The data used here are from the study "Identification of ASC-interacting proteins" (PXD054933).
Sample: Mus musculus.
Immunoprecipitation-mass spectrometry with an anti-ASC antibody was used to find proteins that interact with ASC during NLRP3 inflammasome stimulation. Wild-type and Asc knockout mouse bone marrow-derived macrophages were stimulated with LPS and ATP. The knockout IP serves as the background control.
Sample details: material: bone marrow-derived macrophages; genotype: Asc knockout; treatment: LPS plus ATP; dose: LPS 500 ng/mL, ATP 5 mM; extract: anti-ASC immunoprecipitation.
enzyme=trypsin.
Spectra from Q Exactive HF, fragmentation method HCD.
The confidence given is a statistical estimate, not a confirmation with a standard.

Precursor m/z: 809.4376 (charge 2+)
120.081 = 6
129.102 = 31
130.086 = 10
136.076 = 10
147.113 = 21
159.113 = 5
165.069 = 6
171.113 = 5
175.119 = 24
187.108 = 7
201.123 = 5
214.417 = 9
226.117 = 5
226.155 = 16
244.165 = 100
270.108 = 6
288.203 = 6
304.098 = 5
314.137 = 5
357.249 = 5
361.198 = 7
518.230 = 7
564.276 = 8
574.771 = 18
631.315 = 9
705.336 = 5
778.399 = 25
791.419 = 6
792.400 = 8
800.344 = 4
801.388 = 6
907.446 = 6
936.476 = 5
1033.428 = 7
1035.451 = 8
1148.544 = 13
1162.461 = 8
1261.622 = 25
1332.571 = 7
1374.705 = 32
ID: KYFHENSELLIPK, 99%
PTMs: none | Calculated mass: 1616.8562 Da | Bond coverage: 6 of 12 | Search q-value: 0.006 | Protein: Low affinity immunoglobulin gamma Fc region receptor III-A (Fcgr4, A0A0B4J1G0) | Species: Mus musculus | Neutral mass: 1616.861 Da | Residues whose order the peaks leave open: K1-E5, N6-E8
Fragment matches:
120.081 = 6 (immonium F)
129.102 = 31 (y1-18)
130.086 = 10 (y1-17)
136.076 = 10 (immonium Y)
147.113 = 21 (y1)
159.113 = 5 (?)
165.069 = 6 (?)
171.113 = 5 (?)
175.119 = 24 (?)
187.108 = 7 (?)
201.123 = 5 (?)
214.417 = 9 (?)
226.117 = 5 (?)
226.155 = 16 (y2-18)
244.165 = 100 (y2)
270.108 = 6 (?)
288.203 = 6 (?)
304.098 = 5 (?)
314.137 = 5 (?)
357.249 = 5 (y3)
361.198 = 7 (?)
518.230 = 7 (b8^2+)
564.276 = 8 (?)
574.771 = 18 (b9^2+)
631.315 = 9 (b10^2+)
705.336 = 5 (b5)
778.399 = 25 (?)
791.419 = 6 (?)
792.400 = 8 (?)
800.344 = 4 (?)
801.388 = 6 (?)
907.446 = 6 (?)
936.476 = 5 (?)
1033.428 = 7 (?)
1035.451 = 8 (b8)
1148.544 = 13 (b9)
1162.461 = 8 (?)
1261.622 = 25 (b10)
1332.571 = 7 (?)
1374.705 = 32 (b11)